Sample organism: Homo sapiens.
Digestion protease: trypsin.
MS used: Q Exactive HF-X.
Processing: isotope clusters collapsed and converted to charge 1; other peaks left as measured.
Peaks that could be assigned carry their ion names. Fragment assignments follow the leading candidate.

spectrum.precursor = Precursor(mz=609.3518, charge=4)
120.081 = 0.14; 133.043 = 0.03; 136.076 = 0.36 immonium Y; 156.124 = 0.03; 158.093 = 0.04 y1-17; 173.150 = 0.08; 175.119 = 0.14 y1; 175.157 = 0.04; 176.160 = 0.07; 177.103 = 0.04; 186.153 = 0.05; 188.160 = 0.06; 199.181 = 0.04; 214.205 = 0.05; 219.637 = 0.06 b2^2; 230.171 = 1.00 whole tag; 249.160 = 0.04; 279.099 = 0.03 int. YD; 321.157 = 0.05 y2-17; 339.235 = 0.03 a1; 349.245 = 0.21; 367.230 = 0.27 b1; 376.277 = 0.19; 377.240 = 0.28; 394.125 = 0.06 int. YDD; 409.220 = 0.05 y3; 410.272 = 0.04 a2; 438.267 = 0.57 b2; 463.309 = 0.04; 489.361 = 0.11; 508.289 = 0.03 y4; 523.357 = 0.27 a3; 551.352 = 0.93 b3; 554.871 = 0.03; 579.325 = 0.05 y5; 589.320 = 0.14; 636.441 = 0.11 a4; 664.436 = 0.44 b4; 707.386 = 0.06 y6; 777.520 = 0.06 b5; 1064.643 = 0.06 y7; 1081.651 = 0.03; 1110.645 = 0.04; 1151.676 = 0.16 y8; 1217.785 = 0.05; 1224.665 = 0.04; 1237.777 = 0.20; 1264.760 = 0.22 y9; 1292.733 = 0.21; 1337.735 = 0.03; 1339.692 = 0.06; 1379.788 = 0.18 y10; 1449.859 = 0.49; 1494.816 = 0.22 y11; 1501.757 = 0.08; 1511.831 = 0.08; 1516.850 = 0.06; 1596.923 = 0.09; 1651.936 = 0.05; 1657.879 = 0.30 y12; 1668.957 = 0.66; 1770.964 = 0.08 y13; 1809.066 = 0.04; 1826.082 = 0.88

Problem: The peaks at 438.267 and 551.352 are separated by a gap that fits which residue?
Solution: That is a gap of 113.085, so it matches leucine or isoleucine (L/I) (residue mass 113.084).

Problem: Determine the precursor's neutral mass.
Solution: 2433.378 Da, obtained as 4 × (m/z − 1.00728).

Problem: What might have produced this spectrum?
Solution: (+229.16)-HALIIYDDLSK(+229.16)QAVAYR - 99%

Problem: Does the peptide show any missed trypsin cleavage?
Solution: Yes, 1; the enzyme did not cut after K11.

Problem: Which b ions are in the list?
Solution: b1, b2, b3, b4 and b5.